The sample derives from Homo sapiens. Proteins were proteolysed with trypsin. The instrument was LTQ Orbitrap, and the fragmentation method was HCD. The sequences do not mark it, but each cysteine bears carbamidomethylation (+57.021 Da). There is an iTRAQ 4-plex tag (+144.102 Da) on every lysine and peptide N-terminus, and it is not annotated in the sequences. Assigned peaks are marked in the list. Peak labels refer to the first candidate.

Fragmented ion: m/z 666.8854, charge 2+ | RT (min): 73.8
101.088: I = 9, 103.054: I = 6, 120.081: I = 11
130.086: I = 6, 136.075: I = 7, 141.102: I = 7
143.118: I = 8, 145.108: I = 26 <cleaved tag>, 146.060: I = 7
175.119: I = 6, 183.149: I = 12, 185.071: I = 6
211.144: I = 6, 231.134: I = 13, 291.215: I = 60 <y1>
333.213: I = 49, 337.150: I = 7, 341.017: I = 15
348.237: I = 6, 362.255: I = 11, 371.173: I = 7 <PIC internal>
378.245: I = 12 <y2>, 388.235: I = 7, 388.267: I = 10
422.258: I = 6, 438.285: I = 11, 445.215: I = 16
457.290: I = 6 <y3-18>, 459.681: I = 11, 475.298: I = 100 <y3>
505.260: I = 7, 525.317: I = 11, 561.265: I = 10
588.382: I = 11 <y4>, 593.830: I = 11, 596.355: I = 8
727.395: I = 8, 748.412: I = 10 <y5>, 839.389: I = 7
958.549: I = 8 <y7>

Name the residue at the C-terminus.
Residue: lysine (K).

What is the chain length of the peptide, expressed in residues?
It contains 9 residues.

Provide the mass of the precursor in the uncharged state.
Result 1331.756 Da; calc: (m/z − 1.00728) × 2.

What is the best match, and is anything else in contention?
- VMPICLPSK (confidence 99%)

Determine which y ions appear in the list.
y1, y2, y3, y4, y5 and y7.

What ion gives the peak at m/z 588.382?
The ion y4 gives the peak at m/z 588.382; it corresponds to the last 4 residues (LPSK), charge 1+.

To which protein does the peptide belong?
Haptoglobin (HP, P00738), residues 262 to 270; the same sequence is also encoded elsewhere (other genes: 1).

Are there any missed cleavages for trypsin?
There are none.